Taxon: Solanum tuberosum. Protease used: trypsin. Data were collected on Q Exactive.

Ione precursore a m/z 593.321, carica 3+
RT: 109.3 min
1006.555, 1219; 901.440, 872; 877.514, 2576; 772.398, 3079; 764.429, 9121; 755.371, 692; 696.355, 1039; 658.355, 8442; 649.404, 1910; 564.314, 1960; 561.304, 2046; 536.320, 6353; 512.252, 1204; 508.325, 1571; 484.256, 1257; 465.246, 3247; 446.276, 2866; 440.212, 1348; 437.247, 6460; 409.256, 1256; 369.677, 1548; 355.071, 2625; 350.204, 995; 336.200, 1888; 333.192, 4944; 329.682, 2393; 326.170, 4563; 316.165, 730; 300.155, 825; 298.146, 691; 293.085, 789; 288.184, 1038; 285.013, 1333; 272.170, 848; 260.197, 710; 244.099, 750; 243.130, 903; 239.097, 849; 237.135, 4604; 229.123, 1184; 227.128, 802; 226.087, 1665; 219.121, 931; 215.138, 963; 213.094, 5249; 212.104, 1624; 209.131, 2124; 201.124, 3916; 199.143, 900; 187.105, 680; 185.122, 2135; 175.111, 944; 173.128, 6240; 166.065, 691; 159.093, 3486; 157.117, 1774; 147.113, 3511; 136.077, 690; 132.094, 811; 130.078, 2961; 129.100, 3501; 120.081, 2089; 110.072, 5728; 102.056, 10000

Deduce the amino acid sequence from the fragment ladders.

The uncharged mass of the precursor at m/z 593.321 (3+) is 1776.941 Da.

y ions, from the C-terminus, starting at water plus a proton (19.018):
y1 147.113: +128.095 = K
y2 333.192: +186.079 = W
y3 446.276: +113.084 = L/I
y4 561.304: +115.028 = D
y5 658.355: +97.051 = P
y6 772.398: +114.043 = N
y7 901.440: +129.042 = E
Delta mass, final y ion to intact peptide (MH+): 876.51 = a stretch that the mass alone does not identify

b series read N-terminus first; origin at a proton (1.007):
b2 201.124: +200.117 = a gap consistent with L/I + S, or T + V
b4 437.247: +236.123 = a gap consistent with H + V
b5 536.320: +99.073 = V
b6 649.404: +113.084 = L/I
b7 764.429: +115.025 = D
b8 877.514: +113.085 = L/I
b9 1006.555: +129.041 = E

That gives <200.117><236.123>VLDLENPDLWK; these steps do not settle the rest. I and L are not distinguished.

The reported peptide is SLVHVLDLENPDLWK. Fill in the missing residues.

SL weighs 200.116, for the gap of 200.117.
VH weighs 236.127, for the gap of 236.123.
The whole peptide comes to 1776.941 Da, against 1776.941 measured.

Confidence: 0.99
Labelled peaks: immonium E = 102.056, immonium H = 110.072, y1 = 147.113, immonium W = 159.093, a2 = 173.128, b2 = 201.124, int NP = 212.104, int VH = 237.135, y2-NH3 = 316.165, int PDL = 326.170, y5^2 = 329.682, y2 = 333.192, int VHV = 336.200, a4 = 409.256, b4 = 437.247, int NPDL = 440.212, y3 = 446.276, int HVLD = 465.246, a5 = 508.325, int PDLW = 512.252, b5 = 536.320, y4 = 561.304, y14^3 = 564.314, b6 = 649.404, y5 = 658.355, y6-NH3 = 755.371, b7 = 764.429, y6 = 772.398, b8 = 877.514, y7 = 901.440, b9 = 1006.555